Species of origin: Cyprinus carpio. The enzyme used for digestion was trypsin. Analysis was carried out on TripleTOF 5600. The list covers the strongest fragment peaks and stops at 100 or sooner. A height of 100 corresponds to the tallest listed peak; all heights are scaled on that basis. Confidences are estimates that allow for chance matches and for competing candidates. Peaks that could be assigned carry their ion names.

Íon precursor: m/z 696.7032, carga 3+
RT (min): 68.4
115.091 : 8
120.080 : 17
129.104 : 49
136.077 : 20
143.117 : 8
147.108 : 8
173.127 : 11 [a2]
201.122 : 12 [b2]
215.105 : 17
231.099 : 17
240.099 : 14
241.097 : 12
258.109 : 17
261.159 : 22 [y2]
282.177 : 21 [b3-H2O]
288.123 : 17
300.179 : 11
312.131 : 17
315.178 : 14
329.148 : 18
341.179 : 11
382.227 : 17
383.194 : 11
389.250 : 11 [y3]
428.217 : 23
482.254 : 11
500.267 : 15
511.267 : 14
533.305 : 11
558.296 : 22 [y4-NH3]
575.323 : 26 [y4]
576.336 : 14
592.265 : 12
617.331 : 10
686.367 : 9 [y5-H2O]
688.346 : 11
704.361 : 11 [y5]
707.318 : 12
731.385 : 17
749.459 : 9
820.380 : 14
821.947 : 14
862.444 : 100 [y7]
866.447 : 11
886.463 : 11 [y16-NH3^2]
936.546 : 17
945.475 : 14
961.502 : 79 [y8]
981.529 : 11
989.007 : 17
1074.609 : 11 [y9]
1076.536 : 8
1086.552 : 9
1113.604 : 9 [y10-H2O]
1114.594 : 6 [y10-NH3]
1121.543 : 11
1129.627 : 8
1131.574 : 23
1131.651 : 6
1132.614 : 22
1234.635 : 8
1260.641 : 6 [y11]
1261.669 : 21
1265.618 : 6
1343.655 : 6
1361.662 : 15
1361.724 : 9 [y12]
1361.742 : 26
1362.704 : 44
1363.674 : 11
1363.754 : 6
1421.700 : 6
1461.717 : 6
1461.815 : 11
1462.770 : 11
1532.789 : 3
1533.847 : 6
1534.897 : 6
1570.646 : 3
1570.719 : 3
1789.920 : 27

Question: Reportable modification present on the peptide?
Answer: The answer is no.

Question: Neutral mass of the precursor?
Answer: The calculation (m/z − 1.00728) × 3 returns 2087.088 Da.

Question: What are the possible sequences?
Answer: LSVEQAVTEGLVGTEWKNK
Assignment confidence: 99%

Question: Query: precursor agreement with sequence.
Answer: Using the theoretical m/z of 696.7039, one obtains an error of -1.0 ppm.

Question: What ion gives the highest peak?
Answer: m/z 862.444 is due to y7, that is, the last 7 residues (GTEWKNK), charge 1+.

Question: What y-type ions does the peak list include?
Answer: y2, y3, y4, y5, y7, y8, y9, y11 and y12.

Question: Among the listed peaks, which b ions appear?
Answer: b2.